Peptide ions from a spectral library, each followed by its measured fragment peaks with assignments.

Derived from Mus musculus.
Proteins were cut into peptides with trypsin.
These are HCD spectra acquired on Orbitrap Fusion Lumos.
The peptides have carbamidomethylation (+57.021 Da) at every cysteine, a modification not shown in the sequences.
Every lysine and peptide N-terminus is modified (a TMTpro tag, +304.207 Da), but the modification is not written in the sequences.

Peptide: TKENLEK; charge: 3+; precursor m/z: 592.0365
230.171 / 32
232.177 / 6
305.215 / 14 "intact tag"
388.289 / 7
404.284 / 10
406.263 / 6 "b1"
451.321 / 24 "y1"
484.309 / 7 "b3++"
503.352 / 6
541.330 / 13 "b4++"
580.364 / 16 "y2"
586.361 / 9 "precursor-NH3+++"
597.873 / 7 "b5++"
662.394 / 13 "b6++"
671.399 / 5
681.409 / 7
684.923 / 6 "y6++"
693.449 / 8 "y3"
735.447 / 10
772.969 / 15
780.481 / 10
798.974 / 5
799.978 / 7
800.479 / 9
801.482 / 12
807.485 / 61 "y4"
808.988 / 76
809.490 / 100
936.533 / 6 "y5"
1023.621 / 7
1025.629 / 7
1026.632 / 21
1029.638 / 9
1388.810 / 5
1453.825 / 20
1457.842 / 9
1459.843 / 25
1461.850 / 27
1463.863 / 27
1465.856 / 23
Certainty: 0.99

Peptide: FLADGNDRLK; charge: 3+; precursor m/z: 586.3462
104.107 / 11
110.071 / 7
120.081 / 8 "imm(F)"
178.263 / 13
184.074 / 19
230.171 / 17
233.165 / 7
305.215 / 13 "intact tag"
341.219 / 30
360.756 / 18 "y3++"
388.288 / 7
451.320 / 26 "y1"
452.283 / 22 "b1"
503.803 / 74 "y6++"
564.409 / 13 "y2"
565.365 / 13 "b2"
568.323 / 9
597.314 / 14 "b8++"
636.404 / 10 "b3"
653.376 / 7 "y9++"
662.863 / 7
751.433 / 34 "b4"
791.943 / 8
792.442 / 11
798.947 / 32
799.448 / 40
800.453 / 65
800.954 / 100
814.952 / 7
846.466 / 7
849.474 / 11
850.476 / 15
1037.526 / 8 "b7"
1436.757 / 14
1440.774 / 9
1442.770 / 23
1444.777 / 28
1446.789 / 18
1448.780 / 10
1472.766 / 7
Certainty: 0.99